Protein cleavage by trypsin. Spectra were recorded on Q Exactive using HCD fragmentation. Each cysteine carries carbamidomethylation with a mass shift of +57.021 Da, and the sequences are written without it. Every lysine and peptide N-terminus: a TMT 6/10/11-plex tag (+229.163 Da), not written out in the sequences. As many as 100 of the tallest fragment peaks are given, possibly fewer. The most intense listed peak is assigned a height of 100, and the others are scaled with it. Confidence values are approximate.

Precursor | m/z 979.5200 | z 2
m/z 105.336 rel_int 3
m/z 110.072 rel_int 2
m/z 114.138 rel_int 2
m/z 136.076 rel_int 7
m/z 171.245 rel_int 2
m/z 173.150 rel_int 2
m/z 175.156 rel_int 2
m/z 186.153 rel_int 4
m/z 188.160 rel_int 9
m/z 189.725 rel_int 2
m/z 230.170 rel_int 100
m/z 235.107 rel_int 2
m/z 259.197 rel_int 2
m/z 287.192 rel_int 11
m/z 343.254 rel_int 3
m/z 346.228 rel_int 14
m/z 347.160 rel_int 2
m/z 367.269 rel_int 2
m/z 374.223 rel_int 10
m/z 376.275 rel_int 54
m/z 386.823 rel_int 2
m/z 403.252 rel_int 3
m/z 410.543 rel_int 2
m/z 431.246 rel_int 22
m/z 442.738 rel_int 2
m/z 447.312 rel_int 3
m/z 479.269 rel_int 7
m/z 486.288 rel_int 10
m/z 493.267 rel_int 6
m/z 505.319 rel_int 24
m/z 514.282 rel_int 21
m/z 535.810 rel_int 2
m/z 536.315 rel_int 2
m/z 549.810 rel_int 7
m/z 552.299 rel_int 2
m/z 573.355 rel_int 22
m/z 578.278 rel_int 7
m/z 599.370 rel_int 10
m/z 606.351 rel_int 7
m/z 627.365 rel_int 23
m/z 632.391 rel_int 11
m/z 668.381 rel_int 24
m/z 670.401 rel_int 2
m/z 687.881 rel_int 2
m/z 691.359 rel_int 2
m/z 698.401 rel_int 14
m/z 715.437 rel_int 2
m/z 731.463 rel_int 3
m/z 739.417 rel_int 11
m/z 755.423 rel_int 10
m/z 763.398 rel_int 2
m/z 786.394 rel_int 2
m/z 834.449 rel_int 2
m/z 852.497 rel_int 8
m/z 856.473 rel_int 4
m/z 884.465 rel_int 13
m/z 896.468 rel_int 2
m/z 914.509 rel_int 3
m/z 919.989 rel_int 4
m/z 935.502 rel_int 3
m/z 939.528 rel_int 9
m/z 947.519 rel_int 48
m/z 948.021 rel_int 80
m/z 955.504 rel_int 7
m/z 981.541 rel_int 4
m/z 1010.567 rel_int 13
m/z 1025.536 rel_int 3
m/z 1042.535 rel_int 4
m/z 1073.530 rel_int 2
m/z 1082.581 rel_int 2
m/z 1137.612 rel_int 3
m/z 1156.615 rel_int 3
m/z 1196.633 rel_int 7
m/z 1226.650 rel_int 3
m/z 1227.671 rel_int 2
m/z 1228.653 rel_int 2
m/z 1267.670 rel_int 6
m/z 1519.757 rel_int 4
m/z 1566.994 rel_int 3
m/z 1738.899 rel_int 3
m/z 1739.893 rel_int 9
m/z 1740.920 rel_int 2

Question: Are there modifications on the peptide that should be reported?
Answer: Yes, the following: oxidation on M4.

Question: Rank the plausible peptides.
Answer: GSGM[Oxidation]IAGEASLAYEK - confident, 99%

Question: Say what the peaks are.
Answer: imm Y 136.076, tag ion 230.170, a1 259.197, b1 287.192, a2 346.228, b2 374.223, y1 376.275, a3 403.252, b3 431.246, y2 505.319, b4-CH4SO 514.282, b4 578.278, b5-CH4SO 627.365, y3 668.381, b5 691.359, b6-CH4SO 698.401, y4 739.417, b7-CH4SO 755.423, y5 852.497, b8-CH4SO 884.465, y6 939.528, parent-CH4SO^2 947.519, parent-CH4SO^2 M+1 948.021, b9-CH4SO 955.504, y7 1010.567, b10-CH4SO 1042.535, y9 1196.633, b12-CH4SO 1226.650, y10 1267.670

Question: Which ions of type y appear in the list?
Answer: y1, y2, y3, y4, y5, y6, y7, y9 and y10.